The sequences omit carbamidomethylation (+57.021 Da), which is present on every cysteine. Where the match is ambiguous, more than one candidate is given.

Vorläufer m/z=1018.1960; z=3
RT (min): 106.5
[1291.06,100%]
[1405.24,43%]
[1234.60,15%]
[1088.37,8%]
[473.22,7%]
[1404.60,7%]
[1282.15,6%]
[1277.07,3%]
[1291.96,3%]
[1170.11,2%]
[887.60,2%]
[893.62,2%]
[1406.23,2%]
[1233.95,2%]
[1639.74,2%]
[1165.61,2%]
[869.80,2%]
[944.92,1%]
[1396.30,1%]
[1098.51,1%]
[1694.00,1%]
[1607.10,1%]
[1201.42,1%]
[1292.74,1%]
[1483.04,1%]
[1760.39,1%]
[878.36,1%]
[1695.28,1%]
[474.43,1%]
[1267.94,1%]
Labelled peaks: y4 at 473.22 | b10 at 887.60 | b16 at 1483.04 | b22(2+) at 1088.37 | b23(2+) +Y at 1170.11 | b24(2+) +E at 1234.60 | b25(2+) +I at 1291.06 | b27(2+) +PM at 1404.60
Best hit: VFGAGTAALVSPVKAINYKGTEYEIPMPE (0.90)
PTMs: none | Calculated mass: 3051.5627 Da | Matched intensity: 64% | Bond coverage: 7 of 28 | Species: Schizosaccharomyces pombe | Observed mass: 3051.566 Da | Residues whose order the peaks leave open: V1-V10, S11-I16, N17-E22, P26-M27, P28-E29

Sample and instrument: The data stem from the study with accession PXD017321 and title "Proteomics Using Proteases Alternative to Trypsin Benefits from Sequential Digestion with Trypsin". This one is from Schizosaccharomyces pombe OY26. Instrument and fragmentation method: LTQ Orbitrap Elite, CID. Low-resolution MS/MS; allow 0.5 m/z on fragment masses.